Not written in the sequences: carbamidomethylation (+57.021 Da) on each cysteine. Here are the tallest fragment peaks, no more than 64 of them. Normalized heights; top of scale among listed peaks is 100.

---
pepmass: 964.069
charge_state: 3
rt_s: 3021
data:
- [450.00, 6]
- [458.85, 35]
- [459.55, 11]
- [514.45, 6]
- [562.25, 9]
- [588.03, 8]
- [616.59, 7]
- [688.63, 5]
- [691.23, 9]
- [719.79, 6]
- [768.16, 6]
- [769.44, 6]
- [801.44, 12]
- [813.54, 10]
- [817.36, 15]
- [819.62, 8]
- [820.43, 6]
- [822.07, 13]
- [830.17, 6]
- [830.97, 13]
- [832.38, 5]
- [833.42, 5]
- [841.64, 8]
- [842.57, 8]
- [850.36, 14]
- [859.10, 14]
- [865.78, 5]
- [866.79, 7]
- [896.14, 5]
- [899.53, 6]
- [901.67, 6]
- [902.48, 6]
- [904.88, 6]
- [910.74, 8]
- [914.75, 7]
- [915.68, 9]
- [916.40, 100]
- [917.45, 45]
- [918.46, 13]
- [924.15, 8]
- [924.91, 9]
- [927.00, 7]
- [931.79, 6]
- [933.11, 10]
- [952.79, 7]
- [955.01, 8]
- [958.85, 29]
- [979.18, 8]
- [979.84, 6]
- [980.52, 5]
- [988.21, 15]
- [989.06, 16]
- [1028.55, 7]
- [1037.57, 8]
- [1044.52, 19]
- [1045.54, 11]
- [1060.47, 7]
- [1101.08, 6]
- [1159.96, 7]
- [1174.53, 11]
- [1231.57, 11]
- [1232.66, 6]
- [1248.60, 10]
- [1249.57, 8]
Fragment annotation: 458.85 -> y(7)^2; 562.25 -> y(4); 691.23 -> y(5) or b(14)-H2O^2; 801.44 -> y(6)-H2O; 817.36 -> b(7); 859.10 -> y(15)^2; 916.40 -> y(7); 917.45 -> y(7) iso1; 924.15 -> b(18)^2; 980.52 -> y(17)^2; 988.21 -> b(19)^2; 1037.57 -> y(19)^2; 1044.52 -> y(8); 1045.54 -> y(8) iso1; 1060.47 -> b(10); 1174.53 -> b(11); 1231.57 -> b(12) or y(10)-NH3; 1248.60 -> y(10); 1249.57 -> y(10) iso1
Match: DKEADEEGGENGPADQGFQPQEEEER, probability 99%
Mods: none
Chemical formula: C116H172N34O53
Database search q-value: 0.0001
Source protein: Midasin (MDN1, Q9NU22)
Location: 4987-5012
Observed mass: 2889.185 Da
Residues whose order the peaks leave open: D1-E7, G12-Q16, G17-F18, P20-E22, E23-R26

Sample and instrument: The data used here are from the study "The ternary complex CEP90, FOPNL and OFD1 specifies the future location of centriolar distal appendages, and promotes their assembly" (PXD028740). The sample derives from Homo sapiens. Sample details: strain: HEK293 Flp-In T-REx; material: centrosome-nucleus complexes; extract: streptavidin pull-down (BioID). Enzymatic digestion was performed using trypsin. Instrument: Orbitrap Fusion; fragmentation: CID. MS2 resolution: low (0.5 m/z tolerance).